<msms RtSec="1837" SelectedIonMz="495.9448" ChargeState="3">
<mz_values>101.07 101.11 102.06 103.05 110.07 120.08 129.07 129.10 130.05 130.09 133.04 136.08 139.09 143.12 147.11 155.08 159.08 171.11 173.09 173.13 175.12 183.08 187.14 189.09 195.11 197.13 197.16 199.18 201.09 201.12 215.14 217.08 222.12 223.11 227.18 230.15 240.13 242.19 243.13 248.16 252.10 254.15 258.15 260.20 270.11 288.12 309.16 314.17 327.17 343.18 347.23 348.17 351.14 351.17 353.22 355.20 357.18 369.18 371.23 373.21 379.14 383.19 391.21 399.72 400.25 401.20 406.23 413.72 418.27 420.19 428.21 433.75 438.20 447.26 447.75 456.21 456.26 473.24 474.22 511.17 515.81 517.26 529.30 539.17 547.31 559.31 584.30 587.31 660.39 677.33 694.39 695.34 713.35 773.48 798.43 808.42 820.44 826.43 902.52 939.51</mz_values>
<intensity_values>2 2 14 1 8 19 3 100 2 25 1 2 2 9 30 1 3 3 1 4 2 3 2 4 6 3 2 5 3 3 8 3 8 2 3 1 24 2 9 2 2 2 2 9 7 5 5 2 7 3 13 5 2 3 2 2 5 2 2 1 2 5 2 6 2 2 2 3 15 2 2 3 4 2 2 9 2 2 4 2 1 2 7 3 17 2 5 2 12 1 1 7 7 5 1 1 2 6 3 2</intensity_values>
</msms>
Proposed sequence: [-17.0265]-QKSEKELLEASLK (99%)
Modifications: cyclisation to pyroglutamate on the N-terminus
Error: +2.7 ppm
Explained intensity: 77%
Species: Equus caballus
Assignments: 147.11 = y1, 260.20 = y2, 347.23 = y3, 418.27 = y4, 547.31 = y5, 660.39 = y6, 773.48 = y7, 902.52 = y8, 515.81 = y9++, 240.13 = b2, 327.17 = b3, 456.21 = b4, 584.30 = b5, 713.35 = b6, 357.18 = b6++, 826.43 = b7, 413.72 = b7++, 939.51 = b8, 129.10 = y1-H2O, 130.09 = y1-NH3, 242.19 = y2-H2O, 400.25 = y4-H2O, 201.12 = y4-NH3++, 529.30 = y5-H2O, 222.12 = b2-H2O, 223.11 = b2-NH3, 309.16 = b3-H2O, 155.08 = b3-H2O++, 438.20 = b4-H2O, 695.34 = b6-H2O, 348.17 = b6-H2O++, 808.42 = b7-H2O, 428.21 = a4, 798.43 = a7, 159.08 = int AS, 173.09 = int EA-CO, 183.08 = int EA-H2O, 189.09 = int SE-CO, 199.18 = int LL-CO, 201.09 = int EA, 215.14 = int EL-CO, 217.08 = int SE, 227.18 = int LL, 230.15 = int EK-CO, 243.13 = int EL, 258.15 = int EK, 270.11 = int EAS-H2O, 288.12 = int EAS, 314.17 = int LEA, 353.22 = int KEL-H2O, 371.23 = int KEL, 401.20 = int LEAS, 474.22 = int SEKE, 101.07 = imm. Q, 101.11 = imm. K, 102.06 = imm. E

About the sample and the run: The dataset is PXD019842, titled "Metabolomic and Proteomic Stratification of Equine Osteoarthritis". The analysed material came from Equus caballus. Conditions of this sample: material: synovial fluid; extract: native (no depletion). The enzyme used for digestion was trypsin. The data come from Q Exactive.